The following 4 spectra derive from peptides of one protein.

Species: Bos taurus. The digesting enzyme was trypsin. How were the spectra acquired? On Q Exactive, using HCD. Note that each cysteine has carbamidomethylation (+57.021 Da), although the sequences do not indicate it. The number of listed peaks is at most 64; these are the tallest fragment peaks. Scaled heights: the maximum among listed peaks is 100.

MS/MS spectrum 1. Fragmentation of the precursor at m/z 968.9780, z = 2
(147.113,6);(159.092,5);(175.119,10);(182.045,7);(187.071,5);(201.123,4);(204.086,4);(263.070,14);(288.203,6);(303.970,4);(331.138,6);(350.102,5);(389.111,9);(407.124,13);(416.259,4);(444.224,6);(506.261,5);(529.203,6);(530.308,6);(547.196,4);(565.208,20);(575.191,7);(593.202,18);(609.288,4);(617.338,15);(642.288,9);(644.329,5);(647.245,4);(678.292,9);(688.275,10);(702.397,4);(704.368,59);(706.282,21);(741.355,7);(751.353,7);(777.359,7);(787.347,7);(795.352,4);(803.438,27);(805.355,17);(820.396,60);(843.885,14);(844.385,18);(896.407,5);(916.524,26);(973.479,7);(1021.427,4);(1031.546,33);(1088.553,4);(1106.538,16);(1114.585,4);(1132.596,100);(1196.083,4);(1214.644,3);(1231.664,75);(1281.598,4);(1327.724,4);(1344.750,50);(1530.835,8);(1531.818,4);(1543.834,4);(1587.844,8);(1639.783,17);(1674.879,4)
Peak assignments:
y10 1132.596
y11 1231.664
y6 704.368
y12 1344.750
y9 1031.546
y7 803.438
y8 916.524
b6 706.282
a5 565.208
b5 593.202
b7 805.355
y5 617.338
b2 263.070
b4 407.124
y1 175.119
b6-H2O 688.275
b4-H2O 389.111
b6-CH4SO 642.288
a6 678.292
y13 1530.835
y14 1587.844
b7-H2O 787.347
b7-CH4SO 741.355
a7 777.359
b5-H2O 575.191
b5-CH4SO 529.203
y4 530.308
internal SGWL 444.224
y2 288.203
internal SGW 331.138
immonium W 159.092
b3 350.102
y15 1674.879
y10-H2O 1114.585
y3 416.259
b9 1021.427
y12-NH3 1327.724
internal VT 201.123
y11-NH3 1214.644
Rank 1: DM[+15.9949]SGWLVTDLVSSNQIR
Confidence: almost certain

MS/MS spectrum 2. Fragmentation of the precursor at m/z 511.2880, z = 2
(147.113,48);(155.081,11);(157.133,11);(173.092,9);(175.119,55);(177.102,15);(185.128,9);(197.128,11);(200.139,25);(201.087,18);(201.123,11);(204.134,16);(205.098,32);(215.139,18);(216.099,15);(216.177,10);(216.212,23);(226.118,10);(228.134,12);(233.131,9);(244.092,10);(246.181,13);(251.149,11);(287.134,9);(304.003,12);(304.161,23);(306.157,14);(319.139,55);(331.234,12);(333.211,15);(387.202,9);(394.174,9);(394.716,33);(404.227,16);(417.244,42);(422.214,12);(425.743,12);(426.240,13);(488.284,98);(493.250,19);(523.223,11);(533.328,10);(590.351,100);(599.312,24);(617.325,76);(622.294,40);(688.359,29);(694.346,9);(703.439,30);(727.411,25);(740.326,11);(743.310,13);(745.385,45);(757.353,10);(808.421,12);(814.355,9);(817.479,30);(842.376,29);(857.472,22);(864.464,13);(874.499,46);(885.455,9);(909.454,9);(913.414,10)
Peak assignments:
y6 590.351
b3 319.139
y1 147.113
y9 874.499
b2 205.098
y8 817.479
y7 703.439
y9-NH3 857.472
y3 333.211
a2 177.102
y2 246.181
y5 533.328
Rank 1: FGNIGSLSVK
Confidence: almost certain
Apparently also in the isolation window: VGGHAAEYGAEALER (3+), giving y1 175.119, y2 304.161, y3 417.244, b5 422.214, y4 488.284, b6 493.250, y5 617.325, b7 622.294, y6 688.359, y7 745.385, b9 842.376, b10 913.414

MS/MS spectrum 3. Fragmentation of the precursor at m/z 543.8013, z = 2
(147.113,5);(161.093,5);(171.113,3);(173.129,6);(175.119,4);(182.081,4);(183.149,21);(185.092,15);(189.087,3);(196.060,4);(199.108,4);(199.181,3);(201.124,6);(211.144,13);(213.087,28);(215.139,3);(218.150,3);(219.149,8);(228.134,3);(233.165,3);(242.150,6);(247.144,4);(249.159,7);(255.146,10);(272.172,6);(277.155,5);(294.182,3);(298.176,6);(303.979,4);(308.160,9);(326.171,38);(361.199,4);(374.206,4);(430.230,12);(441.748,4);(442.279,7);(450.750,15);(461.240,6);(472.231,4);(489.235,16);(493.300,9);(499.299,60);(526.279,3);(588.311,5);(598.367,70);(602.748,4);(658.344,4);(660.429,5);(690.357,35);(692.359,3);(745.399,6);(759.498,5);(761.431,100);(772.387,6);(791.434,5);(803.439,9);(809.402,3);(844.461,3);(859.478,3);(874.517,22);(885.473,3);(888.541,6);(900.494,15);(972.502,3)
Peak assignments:
y7 761.431
y6 598.367
y5 499.299
b3 326.171
b2 213.087
y8 874.517
internal PI-CO 183.149
b4 489.235
a2 185.092
internal PI 211.144
y2-NH3 255.146
b3-H2O 308.160
internal IY-CO 249.159
y4 442.279
y2 272.172
a4 461.240
a3 298.176
internal IY 277.155
y1 175.119
internal PIY 374.206
internal GL 171.113
internal GGL 228.134
Rank 1: DPIYVGGLPR
Confidence: almost certain
Apparently also in the isolation window: LSLNIDPDAK (2+), giving y1 147.113, b2 201.124, y2 218.150, y4 430.230, y6 658.344, y7 772.387, y8 885.473, y9 972.502

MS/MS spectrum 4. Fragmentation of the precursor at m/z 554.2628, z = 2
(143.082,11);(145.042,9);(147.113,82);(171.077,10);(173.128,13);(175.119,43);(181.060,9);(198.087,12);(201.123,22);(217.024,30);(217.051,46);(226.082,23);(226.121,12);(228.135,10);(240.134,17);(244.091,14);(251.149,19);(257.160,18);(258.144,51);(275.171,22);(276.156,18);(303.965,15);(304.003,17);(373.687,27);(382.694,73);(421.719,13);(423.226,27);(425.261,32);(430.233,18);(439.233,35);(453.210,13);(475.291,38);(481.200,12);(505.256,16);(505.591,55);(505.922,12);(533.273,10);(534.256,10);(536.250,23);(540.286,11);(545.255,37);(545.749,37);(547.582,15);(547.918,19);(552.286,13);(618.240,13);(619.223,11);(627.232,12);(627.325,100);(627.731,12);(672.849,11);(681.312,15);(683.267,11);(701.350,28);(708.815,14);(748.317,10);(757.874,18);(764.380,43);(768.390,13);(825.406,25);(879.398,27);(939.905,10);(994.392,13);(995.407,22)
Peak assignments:
y5 627.325
y6²⁺ 382.694
y6 764.380
y1 175.119
p-NH3²⁺ 545.749
p-H2O²⁺ 545.255
y7²⁺ 439.233
y3 425.261
y6-H2O²⁺ 373.687
y7-H2O²⁺ 430.233
a4 453.210
b4 481.200
b6 683.267
y4 540.286
Rank 1: DDLHSDLHR
Confidence: almost certain

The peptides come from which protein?
Basement membrane-specific heparan sulfate proteoglycan core protein (LAMA1, F1MEG3).